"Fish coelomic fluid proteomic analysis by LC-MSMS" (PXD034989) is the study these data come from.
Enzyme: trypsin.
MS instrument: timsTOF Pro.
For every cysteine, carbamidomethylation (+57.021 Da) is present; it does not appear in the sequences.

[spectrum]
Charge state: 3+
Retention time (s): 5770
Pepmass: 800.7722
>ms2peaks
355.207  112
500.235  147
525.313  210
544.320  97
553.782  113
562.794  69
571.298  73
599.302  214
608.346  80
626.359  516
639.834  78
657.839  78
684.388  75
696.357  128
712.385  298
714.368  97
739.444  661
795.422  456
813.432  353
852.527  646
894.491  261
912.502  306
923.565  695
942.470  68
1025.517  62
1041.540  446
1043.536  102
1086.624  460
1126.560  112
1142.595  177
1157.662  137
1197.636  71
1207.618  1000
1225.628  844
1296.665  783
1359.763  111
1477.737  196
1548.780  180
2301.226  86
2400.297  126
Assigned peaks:
ion	m/z
y3	355.207
y5	525.313
y6	626.359
y7	739.444
y8	852.527
y9	923.565
y10	1086.624
y11	1157.662
y13	1359.763
y22	2301.226
b6	599.302
b7	712.385
b8	813.432
b9	912.502
b10	1041.540
b11	1142.595
b14	1477.737
b15	1548.780
y6-H2O	608.346
b8-H2O	795.422
b9-H2O	894.491
b12-H2O	1225.628
b13-H2O	1296.665
a7	684.388
prec	2400.297
internal-PTTEA	500.235
Interpretation: VPTTEAITVETTAYALLTAVAHK
Confidence: very strong, 99%
Formula: C108H178N26O35
Theoretical neutral mass: 2399.2948 Da
Precursor mass error: -0.0 ppm
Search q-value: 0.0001
Measured neutral mass: 2399.295 Da